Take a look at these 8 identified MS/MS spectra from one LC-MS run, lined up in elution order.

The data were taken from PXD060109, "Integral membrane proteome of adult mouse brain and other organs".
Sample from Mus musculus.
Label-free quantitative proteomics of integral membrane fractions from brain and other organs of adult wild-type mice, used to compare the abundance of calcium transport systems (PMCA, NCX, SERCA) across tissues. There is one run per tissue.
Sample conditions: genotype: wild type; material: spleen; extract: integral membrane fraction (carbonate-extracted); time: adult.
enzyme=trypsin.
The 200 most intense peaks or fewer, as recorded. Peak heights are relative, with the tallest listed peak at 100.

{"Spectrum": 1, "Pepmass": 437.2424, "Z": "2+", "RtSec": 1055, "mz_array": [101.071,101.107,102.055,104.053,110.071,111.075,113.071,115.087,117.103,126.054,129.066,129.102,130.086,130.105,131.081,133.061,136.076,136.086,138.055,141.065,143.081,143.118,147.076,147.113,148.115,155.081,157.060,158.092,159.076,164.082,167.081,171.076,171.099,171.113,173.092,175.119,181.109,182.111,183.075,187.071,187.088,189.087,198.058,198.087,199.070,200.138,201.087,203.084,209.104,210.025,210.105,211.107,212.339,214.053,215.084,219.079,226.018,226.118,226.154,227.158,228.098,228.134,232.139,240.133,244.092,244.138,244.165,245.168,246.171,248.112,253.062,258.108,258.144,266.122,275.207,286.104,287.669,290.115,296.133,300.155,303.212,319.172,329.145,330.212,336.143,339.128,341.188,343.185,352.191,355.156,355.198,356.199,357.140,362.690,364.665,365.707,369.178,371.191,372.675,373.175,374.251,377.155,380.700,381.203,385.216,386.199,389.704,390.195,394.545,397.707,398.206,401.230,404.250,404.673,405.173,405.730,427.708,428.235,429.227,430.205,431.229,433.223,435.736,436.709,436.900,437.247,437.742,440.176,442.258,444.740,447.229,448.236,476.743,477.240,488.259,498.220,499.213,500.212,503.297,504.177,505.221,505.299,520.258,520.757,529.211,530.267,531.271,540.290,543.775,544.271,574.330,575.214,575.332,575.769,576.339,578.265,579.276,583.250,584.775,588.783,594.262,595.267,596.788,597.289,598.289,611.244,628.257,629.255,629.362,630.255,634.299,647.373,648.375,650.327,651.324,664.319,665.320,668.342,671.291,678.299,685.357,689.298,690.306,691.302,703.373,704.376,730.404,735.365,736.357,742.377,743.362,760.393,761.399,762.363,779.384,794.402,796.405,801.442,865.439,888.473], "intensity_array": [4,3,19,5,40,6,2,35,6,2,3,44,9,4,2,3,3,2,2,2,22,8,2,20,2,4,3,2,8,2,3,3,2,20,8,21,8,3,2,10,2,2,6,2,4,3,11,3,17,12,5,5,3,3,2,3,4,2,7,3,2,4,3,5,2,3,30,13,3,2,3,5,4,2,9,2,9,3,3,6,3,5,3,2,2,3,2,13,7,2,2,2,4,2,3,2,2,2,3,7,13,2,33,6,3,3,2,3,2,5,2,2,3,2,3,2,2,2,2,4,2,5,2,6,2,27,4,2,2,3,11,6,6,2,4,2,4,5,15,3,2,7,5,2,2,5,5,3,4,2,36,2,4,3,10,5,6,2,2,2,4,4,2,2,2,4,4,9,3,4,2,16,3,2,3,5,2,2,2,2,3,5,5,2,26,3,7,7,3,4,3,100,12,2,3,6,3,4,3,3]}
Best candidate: IGEAEAKR
P(correct): 99%
Elemental formula: C36H64N12O13 | Error: -1.5 ppm | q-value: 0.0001 | Measured neutral mass: 872.470 Da
Marked peaks: [(101.107, "imm K"), (102.055, "imm E"), (143.118, "a2"), (158.092, "y1-17"), (171.113, "b2"), (175.119, "y1"), (258.108, "internal-GEA"), (287.669, "y5^2"), (300.155, "b3"), (303.212, "y2"), (343.185, "y6-18^2"), (352.191, "y6^2"), (371.191, "b4"), (374.251, "y3"), (380.700, "y7^2"), (381.203, "y7^2 13C"), (428.235, "p-18^2"), (503.297, "y4"), (574.330, "y5"), (575.332, "y5 13C"), (685.357, "y6-18"), (703.373, "y6"), (704.376, "y6 13C"), (742.377, "y7-18"), (743.362, "y7-17"), (760.393, "y7"), (761.399, "y7 13C")]
Another precursor seems to contribute: AAESSAM(ox)AATEKK, 3+, precursor 437.55. Ions: b2 143.081, y1 147.113, y2 275.207, y3 404.250, y4 505.299, y6 647.373, y7 794.402, y8 865.439

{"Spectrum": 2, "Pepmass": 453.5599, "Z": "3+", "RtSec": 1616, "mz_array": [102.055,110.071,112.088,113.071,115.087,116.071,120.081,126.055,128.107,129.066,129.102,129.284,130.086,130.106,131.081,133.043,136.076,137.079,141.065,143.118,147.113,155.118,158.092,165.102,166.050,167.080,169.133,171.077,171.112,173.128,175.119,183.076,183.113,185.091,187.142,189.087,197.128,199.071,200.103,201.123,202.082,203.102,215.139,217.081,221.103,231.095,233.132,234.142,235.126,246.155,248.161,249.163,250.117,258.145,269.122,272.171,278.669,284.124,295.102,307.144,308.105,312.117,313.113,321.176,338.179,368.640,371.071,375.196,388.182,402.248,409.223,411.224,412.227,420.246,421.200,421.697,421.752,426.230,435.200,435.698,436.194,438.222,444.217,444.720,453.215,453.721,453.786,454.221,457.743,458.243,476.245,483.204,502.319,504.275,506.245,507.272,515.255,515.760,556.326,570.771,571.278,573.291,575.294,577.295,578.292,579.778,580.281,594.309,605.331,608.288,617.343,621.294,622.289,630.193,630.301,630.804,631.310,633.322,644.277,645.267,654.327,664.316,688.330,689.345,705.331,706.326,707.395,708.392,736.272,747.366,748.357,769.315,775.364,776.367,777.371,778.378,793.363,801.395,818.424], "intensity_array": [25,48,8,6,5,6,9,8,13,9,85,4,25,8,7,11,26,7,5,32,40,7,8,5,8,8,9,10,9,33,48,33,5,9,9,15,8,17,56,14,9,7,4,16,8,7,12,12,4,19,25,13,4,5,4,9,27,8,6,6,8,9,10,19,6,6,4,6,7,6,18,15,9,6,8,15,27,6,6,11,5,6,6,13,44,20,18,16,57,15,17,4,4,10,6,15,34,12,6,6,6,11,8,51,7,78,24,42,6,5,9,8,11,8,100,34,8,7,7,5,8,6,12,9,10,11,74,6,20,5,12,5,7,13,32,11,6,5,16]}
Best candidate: VTEDSGVDRQPR
P(correct): 99%
Elemental formula: C54H91N19O22 | Error: -0.5 ppm | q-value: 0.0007 | Measured neutral mass: 1357.658 Da
Marked peaks: [(102.055, "imm E"), (112.088, "imm R-17"), (158.092, "y1-17"), (173.128, "a2"), (175.119, "y1"), (183.113, "b2-18"), (201.123, "b2"), (272.171, "y2"), (278.669, "y4^2"), (457.743, "y8^2"), (458.243, "y8^2 13C"), (515.255, "y9^2"), (515.760, "y9^2 13C"), (556.326, "y4"), (570.771, "y10-18^2"), (571.278, "y10-18^2 13C"), (579.778, "y10^2"), (580.281, "y10^2 13C"), (621.294, "y11-18^2"), (630.301, "y11^2"), (630.804, "y11^2 13C"), (631.310, "y11^2 13C2"), (654.327, "y5-17")]
Another precursor seems to contribute: AQLSSVSSK, 2+, precursor 453.75. Ions: y1 147.113, b2 200.103, y2 234.142, y3 321.176, y4 420.246, y6 594.309, y7 707.395

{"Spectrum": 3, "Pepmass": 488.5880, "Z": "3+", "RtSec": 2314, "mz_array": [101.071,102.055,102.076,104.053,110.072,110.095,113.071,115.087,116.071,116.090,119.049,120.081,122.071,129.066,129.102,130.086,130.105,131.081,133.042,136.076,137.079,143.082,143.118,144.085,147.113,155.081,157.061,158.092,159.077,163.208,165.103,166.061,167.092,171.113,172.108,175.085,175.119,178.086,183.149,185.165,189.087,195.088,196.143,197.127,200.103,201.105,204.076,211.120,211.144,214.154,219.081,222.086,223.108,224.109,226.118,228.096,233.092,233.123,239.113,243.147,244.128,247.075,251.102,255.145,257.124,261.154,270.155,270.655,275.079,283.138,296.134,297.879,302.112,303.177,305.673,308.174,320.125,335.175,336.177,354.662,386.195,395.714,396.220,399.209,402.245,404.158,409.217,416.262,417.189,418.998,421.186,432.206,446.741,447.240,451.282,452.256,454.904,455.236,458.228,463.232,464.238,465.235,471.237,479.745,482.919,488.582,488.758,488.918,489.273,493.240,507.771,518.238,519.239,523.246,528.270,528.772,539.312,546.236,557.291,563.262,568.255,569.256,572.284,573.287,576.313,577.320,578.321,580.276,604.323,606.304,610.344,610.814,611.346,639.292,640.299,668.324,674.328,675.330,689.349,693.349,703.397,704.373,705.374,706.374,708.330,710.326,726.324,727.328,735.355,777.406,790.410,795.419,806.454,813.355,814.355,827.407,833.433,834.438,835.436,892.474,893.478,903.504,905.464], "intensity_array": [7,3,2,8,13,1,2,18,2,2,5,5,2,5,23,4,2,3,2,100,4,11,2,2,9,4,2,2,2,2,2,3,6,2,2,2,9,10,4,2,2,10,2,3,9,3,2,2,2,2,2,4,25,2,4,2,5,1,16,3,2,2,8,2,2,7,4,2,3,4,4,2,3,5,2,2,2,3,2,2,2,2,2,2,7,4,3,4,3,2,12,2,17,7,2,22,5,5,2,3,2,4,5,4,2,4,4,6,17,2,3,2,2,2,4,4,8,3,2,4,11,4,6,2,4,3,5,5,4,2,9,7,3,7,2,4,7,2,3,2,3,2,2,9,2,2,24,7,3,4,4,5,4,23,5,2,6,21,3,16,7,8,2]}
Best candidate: THGLYPGQAHVQR
P(correct): 99%
Elemental formula: C64H98N22O18 | Error: -0.5 ppm | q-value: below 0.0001 | Measured neutral mass: 1462.742 Da
Marked peaks: [(101.071, "imm Q"), (102.076, "imm Q 13C"), (110.072, "imm H"), (136.076, "imm Y"), (137.079, "imm Y 13C"), (158.092, "y1-17"), (175.119, "y1"), (211.120, "a2"), (239.113, "b2"), (257.124, "internal-GQA"), (270.155, "y4^2"), (270.655, "y4^2 13C"), (283.138, "internal-PGQ"), (296.134, "b3"), (303.177, "y2"), (305.673, "y5^2"), (335.175, "b6^2"), (402.245, "y3"), (409.217, "b4"), (446.741, "y8^2"), (447.240, "y8^2 13C"), (454.904, "y12^3"), (455.236, "y12^3 13C"), (463.232, "b9^2"), (471.237, "internal-HGLY"), (482.919, "p-17^3"), (523.246, "b10-17^2"), (528.270, "y9^2"), (528.772, "y9^2 13C"), (539.312, "y4"), (572.284, "b5"), (573.287, "b5 13C"), (610.344, "y5"), (611.346, "y5 13C"), (795.419, "y7"), (892.474, "y8"), (893.478, "y8 13C")]

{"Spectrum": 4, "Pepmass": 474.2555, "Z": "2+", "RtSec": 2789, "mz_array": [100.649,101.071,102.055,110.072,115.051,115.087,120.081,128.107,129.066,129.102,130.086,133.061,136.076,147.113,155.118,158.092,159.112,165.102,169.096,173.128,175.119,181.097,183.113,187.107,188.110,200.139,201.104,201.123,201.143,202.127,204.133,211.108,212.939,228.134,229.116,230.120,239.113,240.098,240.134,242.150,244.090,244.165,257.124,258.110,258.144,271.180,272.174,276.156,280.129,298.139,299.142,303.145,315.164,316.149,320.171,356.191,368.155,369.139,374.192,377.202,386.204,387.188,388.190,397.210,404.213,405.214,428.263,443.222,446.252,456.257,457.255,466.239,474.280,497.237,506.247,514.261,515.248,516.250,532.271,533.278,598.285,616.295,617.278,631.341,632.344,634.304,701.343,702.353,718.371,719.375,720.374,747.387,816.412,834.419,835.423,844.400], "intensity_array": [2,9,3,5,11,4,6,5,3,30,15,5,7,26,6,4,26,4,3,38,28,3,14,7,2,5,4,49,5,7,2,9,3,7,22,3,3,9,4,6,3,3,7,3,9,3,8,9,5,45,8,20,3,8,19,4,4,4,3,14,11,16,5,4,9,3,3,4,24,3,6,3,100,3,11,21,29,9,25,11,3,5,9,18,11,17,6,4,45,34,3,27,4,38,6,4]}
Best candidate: LSLQETEK
P(correct): 99%
Elemental formula: C40H70N10O16 | Error: -0.7 ppm | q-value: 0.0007 | Measured neutral mass: 946.496 Da
Marked peaks: [(101.071, "imm Q"), (102.055, "imm E"), (129.102, "y1-18"), (130.086, "y1-17"), (147.113, "y1"), (173.128, "a2"), (183.113, "b2-18"), (201.123, "b2"), (202.127, "b2 13C"), (258.144, "y2-18"), (276.156, "y2"), (377.202, "y3"), (506.247, "y4"), (616.295, "y5-18"), (617.278, "y5-17"), (634.304, "y5"), (747.387, "y6"), (816.412, "y7-18"), (834.419, "y7"), (835.423, "y7 13C")]

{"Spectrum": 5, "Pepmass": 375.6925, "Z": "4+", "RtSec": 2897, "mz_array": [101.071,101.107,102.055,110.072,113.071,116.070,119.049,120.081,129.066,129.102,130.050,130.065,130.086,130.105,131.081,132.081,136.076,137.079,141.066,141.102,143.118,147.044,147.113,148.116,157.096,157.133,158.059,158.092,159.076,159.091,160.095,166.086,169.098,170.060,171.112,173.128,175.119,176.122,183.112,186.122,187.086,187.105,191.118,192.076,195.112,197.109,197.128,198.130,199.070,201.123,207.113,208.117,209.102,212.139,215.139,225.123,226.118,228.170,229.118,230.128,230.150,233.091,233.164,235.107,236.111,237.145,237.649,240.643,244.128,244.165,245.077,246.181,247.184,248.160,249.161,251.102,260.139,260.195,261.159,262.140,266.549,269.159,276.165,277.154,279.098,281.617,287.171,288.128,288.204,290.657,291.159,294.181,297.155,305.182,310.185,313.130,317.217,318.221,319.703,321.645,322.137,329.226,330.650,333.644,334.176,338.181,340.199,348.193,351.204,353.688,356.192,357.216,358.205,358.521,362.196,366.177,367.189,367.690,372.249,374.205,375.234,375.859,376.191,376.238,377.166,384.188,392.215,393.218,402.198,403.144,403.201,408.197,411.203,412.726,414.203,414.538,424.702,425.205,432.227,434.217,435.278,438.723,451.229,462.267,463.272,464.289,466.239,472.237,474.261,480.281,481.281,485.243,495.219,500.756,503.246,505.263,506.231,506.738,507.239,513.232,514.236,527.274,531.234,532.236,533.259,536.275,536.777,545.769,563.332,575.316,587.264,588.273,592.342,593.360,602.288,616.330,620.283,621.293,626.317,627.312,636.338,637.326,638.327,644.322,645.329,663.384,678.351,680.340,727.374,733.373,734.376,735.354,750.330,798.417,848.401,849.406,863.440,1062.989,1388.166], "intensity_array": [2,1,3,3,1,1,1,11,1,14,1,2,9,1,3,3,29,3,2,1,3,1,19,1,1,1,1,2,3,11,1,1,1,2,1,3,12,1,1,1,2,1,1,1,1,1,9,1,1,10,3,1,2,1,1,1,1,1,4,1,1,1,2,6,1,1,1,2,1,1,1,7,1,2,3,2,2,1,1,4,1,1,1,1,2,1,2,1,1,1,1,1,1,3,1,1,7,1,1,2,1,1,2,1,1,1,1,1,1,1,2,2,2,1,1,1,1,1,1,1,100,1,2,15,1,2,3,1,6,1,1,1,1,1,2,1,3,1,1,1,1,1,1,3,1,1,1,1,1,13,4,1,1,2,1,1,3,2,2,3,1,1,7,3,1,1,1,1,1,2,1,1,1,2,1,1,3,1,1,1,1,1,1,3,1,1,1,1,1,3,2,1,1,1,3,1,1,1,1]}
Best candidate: ELWAHKEVDSGTK
P(correct): 99%
Elemental formula: C66H102N18O22 | Error: -0.5 ppm | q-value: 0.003 | Measured neutral mass: 1498.741 Da
Marked peaks: [(101.107, "imm K"), (102.055, "a1"), (110.072, "imm H"), (116.070, "y2-17^2"), (129.102, "y1-18"), (130.086, "y1-17"), (147.113, "y1"), (148.116, "y1 13C"), (159.091, "imm W"), (160.095, "imm W 13C"), (215.139, "a2"), (225.123, "b2-18"), (230.150, "y2-18"), (248.160, "y2"), (287.171, "y3-18"), (305.182, "y3"), (334.176, "y9^3"), (374.205, "y4-18"), (392.215, "y4"), (393.218, "y4 13C"), (411.203, "b3-18"), (432.227, "y8^2"), (438.723, "b7-18^2"), (500.756, "y9^2"), (527.274, "y10-18^2"), (536.275, "y10^2"), (536.777, "y10^2 13C"), (545.769, "b9-18^2"), (735.354, "y7"), (863.440, "y8")]
Another precursor seems to contribute: SAQLGFK, 2+, precursor 375.71. Ions: b2 159.076, y2 294.181, y3 351.204, y4 464.289, y5 592.342, y6 663.384

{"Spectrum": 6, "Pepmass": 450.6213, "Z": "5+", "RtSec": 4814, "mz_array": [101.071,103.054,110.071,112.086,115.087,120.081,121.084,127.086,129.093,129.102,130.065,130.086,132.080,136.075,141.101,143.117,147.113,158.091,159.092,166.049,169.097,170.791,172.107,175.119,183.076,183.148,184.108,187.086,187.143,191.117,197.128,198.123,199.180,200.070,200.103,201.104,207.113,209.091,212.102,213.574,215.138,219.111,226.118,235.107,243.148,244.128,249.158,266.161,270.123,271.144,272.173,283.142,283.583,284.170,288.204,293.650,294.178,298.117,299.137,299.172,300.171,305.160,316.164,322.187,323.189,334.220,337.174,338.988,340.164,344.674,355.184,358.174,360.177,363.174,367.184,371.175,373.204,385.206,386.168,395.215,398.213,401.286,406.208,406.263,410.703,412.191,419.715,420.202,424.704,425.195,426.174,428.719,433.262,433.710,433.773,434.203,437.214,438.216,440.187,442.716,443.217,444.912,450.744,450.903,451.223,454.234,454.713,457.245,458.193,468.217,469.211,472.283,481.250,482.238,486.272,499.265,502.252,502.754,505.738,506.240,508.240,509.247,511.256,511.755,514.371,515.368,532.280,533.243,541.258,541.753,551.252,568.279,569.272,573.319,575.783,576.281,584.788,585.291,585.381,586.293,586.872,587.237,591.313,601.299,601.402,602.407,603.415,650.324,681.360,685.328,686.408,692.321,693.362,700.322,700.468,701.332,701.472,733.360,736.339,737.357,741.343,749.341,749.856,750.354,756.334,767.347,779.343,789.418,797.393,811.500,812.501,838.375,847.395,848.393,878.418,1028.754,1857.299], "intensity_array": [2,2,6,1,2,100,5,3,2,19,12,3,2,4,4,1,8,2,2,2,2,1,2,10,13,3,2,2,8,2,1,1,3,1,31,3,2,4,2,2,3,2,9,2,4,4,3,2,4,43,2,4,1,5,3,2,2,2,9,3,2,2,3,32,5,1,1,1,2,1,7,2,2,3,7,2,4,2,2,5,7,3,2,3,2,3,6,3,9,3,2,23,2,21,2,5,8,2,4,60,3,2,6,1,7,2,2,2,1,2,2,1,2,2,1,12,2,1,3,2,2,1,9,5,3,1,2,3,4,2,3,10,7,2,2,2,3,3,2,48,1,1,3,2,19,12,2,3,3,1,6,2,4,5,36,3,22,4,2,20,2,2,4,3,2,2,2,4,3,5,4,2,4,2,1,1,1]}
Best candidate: DKPIC(cam)HTTGAFLRDEADFR
P(correct): 90%
Elemental formula: C97H149N29O31S | Error: +0.3 ppm | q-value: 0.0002 | Measured neutral mass: 2248.070 Da
Marked peaks: [(110.071, "imm H"), (112.086, "imm R-17"), (120.081, "imm F"), (121.084, "imm F 13C"), (158.091, "y1-17"), (175.119, "y1"), (219.111, "y3^2"), (226.118, "b2-18"), (244.128, "b2"), (299.137, "b5-17^2"), (305.160, "y2-17"), (322.187, "y2"), (323.189, "y2 13C"), (371.175, "internal-PIC(cam)"), (437.214, "y3"), (438.216, "y3 13C"), (454.713, "y7^2"), (499.265, "internal-KPIC(cam)"), (502.252, "y8-18^2"), (502.754, "y8-18^2 13C"), (505.738, "b9^2"), (506.240, "b9^2 13C"), (511.256, "y8^2"), (511.755, "y8^2 13C"), (541.258, "b10^2"), (575.783, "y9-18^2"), (576.281, "y9-18^2 13C"), (584.788, "y9^2"), (585.291, "y9^2 13C"), (692.321, "b18^3")]
Another precursor seems to contribute: AQVSLLIR, 2+, precursor 450.29. Ions: b2 200.103, y2 288.204, b3 299.172, y3 401.286, y4 514.371, y5 601.402, y6 700.468

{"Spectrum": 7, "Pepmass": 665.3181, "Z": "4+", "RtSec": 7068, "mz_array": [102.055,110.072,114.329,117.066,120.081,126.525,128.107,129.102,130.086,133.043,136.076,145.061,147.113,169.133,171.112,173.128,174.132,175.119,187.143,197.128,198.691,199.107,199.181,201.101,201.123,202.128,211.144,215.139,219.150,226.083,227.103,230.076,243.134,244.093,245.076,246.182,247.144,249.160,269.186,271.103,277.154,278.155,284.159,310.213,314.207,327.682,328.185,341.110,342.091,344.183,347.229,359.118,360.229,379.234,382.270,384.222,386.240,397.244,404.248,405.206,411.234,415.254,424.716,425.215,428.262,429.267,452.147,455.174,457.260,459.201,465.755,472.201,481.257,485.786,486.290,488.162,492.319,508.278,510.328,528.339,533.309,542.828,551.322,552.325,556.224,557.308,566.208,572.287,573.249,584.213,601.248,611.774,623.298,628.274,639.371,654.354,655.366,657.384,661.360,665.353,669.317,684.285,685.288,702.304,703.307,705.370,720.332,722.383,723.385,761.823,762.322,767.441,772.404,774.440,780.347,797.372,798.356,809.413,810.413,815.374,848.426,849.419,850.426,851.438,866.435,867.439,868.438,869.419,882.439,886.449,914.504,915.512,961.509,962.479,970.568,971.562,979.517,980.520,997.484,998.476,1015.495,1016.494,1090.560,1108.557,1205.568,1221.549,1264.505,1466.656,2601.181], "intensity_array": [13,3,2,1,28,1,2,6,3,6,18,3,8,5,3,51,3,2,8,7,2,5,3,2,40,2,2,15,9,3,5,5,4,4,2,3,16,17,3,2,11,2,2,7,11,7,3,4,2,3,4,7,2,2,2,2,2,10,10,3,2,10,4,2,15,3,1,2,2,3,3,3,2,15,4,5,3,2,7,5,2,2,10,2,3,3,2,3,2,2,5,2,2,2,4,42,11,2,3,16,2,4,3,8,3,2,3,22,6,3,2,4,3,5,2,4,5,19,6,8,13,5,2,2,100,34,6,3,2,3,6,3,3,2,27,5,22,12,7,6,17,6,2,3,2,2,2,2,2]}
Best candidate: YIVDADDRSGEYSC(cam)IFLPEPVGR
P(correct): 90%
Elemental formula: C117H176N30O39S | Error: +0.0 ppm | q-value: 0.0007 | Measured neutral mass: 2657.243 Da
Marked peaks: [(102.055, "imm E"), (120.081, "imm F"), (133.043, "imm C(cam)"), (136.076, "imm Y"), (175.119, "y1"), (249.160, "a2"), (277.154, "b2"), (278.155, "b2 13C"), (327.682, "y6^2"), (328.185, "y6^2 13C"), (384.222, "y7^2"), (411.234, "y4-17"), (428.262, "y4"), (429.267, "y4 13C"), (557.308, "y5"), (654.354, "y6"), (684.285, "b12-17^2"), (767.441, "y7"), (914.504, "y8"), (915.512, "y8 13C"), (1205.568, "b21-17^2"), (1221.549, "b11")]
Another precursor seems to contribute: SLLTLEDNELGSGNFGTVK, 3+, precursor 665.34. Ions: y1 147.113, b2 201.123, y2 246.182, b3 314.207, y3 347.229, y4 404.248, b4 415.254, b5 528.339, y5 551.322, b6 657.384, y7 722.383, b7 772.404, y8 809.413, y9 866.435, b8 886.449, y10 979.517, b9 1015.495, y11 1108.557

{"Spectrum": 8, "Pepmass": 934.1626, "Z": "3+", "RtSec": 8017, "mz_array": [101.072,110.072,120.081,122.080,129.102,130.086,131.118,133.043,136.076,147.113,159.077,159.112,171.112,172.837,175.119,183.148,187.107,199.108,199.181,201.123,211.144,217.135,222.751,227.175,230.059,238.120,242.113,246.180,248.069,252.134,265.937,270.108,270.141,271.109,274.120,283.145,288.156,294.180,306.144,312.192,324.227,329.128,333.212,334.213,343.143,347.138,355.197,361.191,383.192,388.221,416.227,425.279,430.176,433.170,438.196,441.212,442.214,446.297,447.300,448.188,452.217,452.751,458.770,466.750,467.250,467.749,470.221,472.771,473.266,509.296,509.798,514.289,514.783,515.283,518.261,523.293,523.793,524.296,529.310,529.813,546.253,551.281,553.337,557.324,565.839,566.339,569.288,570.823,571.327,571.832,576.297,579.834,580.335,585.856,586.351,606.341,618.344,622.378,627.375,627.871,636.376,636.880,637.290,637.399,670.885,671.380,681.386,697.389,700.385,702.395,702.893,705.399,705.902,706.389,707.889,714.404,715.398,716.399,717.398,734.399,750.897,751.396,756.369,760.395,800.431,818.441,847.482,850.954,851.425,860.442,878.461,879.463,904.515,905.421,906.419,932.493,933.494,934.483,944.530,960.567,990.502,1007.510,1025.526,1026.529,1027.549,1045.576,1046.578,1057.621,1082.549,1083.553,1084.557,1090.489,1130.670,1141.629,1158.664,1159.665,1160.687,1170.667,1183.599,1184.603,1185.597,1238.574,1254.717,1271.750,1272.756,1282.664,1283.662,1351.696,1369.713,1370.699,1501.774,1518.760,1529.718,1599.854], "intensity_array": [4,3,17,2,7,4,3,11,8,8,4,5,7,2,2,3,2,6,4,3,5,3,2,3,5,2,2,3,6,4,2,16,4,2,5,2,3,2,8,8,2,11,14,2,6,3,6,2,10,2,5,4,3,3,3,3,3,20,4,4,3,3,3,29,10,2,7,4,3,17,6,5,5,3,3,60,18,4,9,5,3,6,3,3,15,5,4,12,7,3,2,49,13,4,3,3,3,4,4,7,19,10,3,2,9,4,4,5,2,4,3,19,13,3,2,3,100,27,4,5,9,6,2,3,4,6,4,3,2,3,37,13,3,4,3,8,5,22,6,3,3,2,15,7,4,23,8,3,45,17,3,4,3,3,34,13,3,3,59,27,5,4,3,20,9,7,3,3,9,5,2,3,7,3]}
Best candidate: TPLLQQHNLLLC(cam)SVTGFYPGDISVK
P(correct): 99%
Elemental formula: C127H202N32O37S | Error: +1.1 ppm | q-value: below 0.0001 | Measured neutral mass: 2799.466 Da
Marked peaks: [(101.072, "imm Q"), (110.072, "imm H"), (120.081, "imm F"), (129.102, "y1-18"), (130.086, "y1-17"), (133.043, "imm C(cam)"), (136.076, "imm Y"), (147.113, "y1"), (159.077, "internal-TG"), (159.112, "internal-SV-28"), (171.112, "a2"), (183.148, "internal-PL-28"), (187.107, "internal-SV"), (199.108, "b2"), (199.181, "internal-LL-28"), (201.123, "internal-VT"), (211.144, "internal-PL"), (227.175, "internal-LL"), (230.059, "internal-C(cam)S-18"), (246.180, "y2"), (248.069, "internal-C(cam)S"), (270.108, "internal-PGD"), (271.109, "internal-PGD 13C"), (274.120, "internal-LC(cam)"), (288.156, "internal-SVT"), (294.180, "b3-18"), (306.144, "internal-TGF"), (312.192, "b3"), (324.227, "internal-PLL"), (329.128, "internal-C(cam)SV-18"), (333.212, "y3"), (334.213, "y3 13C"), (347.138, "internal-C(cam)SV"), (383.192, "internal-PGDI"), (425.279, "b4"), (433.170, "internal-YPGD"), (446.297, "y4"), (447.300, "y4 13C"), (448.188, "internal-C(cam)SVT"), (466.750, "b8^2"), (467.250, "b8^2 13C"), (467.749, "b8^2 13C2"), (470.221, "internal-PGDIS"), (514.289, "b9-18^2"), (514.783, "b9-17^2"), (515.283, "b9-17^2 13C"), (523.293, "b9^2"), (523.793, "b9^2 13C"), (524.296, "b9^2 13C2"), (553.337, "b5"), (569.288, "internal-PGDISV"), (570.823, "b10-18^2"), (571.327, "b10-18^2 13C"), (571.832, "b10-18^2 13C2"), (579.834, "b10^2"), (580.335, "b10^2 13C"), (618.344, "y6"), (627.375, "b11-18^2"), (636.376, "b11^2"), (636.880, "b11^2 13C"), (681.386, "b6"), (697.389, "y7-18"), (715.398, "y7"), (716.399, "y7 13C"), (717.398, "internal-PLLQQH"), (750.897, "b13-18^2"), (751.396, "b13-18^2 13C"), (756.369, "y14-18^2"), (850.954, "b15-18^2"), (860.442, "y8-18"), (878.461, "y8"), (879.463, "y8 13C"), (932.493, "b8"), (933.494, "b8 13C"), (1007.510, "y9-18"), (1025.526, "y9"), (1026.529, "y9 13C"), (1045.576, "b9"), (1046.578, "b9 13C"), (1082.549, "y10"), (1083.553, "y10 13C"), (1084.557, "y10 13C2"), (1130.670, "a10"), (1141.629, "b10-17"), (1158.664, "b10"), (1159.665, "b10 13C"), (1183.599, "y11"), (1184.603, "y11 13C"), (1185.597, "y11 13C2"), (1254.717, "b11-17"), (1271.750, "b11"), (1272.756, "b11 13C"), (1282.664, "y12"), (1283.662, "y12 13C"), (1351.696, "y13-18"), (1501.774, "b13-17"), (1529.718, "y14"), (1599.854, "b14-18")]